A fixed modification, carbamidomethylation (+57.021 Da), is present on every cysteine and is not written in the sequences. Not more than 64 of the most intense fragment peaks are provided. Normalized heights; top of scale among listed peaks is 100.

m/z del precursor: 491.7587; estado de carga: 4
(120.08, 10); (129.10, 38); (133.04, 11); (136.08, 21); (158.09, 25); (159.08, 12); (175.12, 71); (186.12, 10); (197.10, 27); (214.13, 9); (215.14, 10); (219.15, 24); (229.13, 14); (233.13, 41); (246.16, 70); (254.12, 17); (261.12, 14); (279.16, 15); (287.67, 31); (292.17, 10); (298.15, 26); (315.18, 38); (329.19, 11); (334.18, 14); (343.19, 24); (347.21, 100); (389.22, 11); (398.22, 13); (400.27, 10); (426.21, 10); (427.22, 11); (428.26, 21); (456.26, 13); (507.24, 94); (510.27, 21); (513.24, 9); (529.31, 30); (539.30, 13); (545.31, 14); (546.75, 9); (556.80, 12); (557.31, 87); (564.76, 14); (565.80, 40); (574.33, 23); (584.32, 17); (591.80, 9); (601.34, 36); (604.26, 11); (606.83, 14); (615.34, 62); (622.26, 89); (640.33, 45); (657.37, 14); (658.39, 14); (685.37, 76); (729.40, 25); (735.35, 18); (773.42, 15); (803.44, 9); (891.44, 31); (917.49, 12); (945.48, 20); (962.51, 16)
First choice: TGRLEQPYKGVIDCTAR
Confidence: very strong, 99%
Competing matches: none found
Modifications: only the fixed ones; Elemental formula: C83H138N26O27S; Calculated mass: 1962.9945 Da; Intensity explained: 80%; Backbone bonds with an ion: 15 of 16; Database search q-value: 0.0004; Precursor neutral mass: 1963.006 Da
Peak labels:
C(cam) immonium: 133.04
Y immonium: 136.08
b3^2+: 158.09
b2: 159.08
y1: 175.12
internal KG: 186.12
internal GR: 214.13
y2-17: 229.13
internal PY-28: 233.13
y2: 246.16
y4^2+: 254.12
internal PY: 261.12
b5^2+: 279.16
internal YK: 292.17
b3-17: 298.15
b3: 315.18
b6-18^2+: 334.18
b6^2+: 343.19
y3: 347.21
internal PYK: 389.22
a4: 400.27
y11^3+: 427.22
b4: 428.26
internal GRLE: 456.26
y4: 507.24
y9^2+: 510.27
a5: 529.31
b5-18: 539.30
internal PYKGV: 545.31
b10-18^2+: 556.80
b5: 557.31
b10^2+: 565.80
y10^2+: 591.80
y5-18: 604.26
b11-17^2+: 606.83
b11^2+: 615.34
y5: 622.26
y11^2+: 640.33
a6: 657.37
b6: 685.37
b13^2+: 729.40
y6: 735.35
y8: 891.44
a8: 917.49
b8: 945.48

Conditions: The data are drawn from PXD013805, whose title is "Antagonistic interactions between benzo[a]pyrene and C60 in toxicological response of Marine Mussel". Biological source: Mytilus galloprovincialis. Sample details: material: digestive gland. Protease for the digest: trypsin. The peptides were measured on LTQ Orbitrap Velos.